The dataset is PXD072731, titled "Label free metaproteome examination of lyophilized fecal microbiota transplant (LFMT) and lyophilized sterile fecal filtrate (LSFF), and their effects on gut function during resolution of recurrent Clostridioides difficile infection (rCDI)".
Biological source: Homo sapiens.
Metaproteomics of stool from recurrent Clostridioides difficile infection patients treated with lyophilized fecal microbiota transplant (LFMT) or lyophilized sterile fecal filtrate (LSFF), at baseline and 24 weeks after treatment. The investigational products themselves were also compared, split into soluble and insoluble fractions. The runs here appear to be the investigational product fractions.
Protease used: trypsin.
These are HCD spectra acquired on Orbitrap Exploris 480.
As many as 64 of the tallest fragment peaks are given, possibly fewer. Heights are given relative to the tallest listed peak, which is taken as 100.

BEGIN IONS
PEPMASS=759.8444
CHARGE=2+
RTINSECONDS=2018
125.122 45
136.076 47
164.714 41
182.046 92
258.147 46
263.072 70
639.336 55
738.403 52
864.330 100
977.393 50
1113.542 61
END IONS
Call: DM(+15.99)GSAGM(+15.99)VVYSIEK (confidence 60%) / something else (confidence 40%)
Ion assignments: 136.076 (immonium Y); 258.147 (y2-H2O); 263.072 (b2); 639.336 (y5); 738.403 (y6)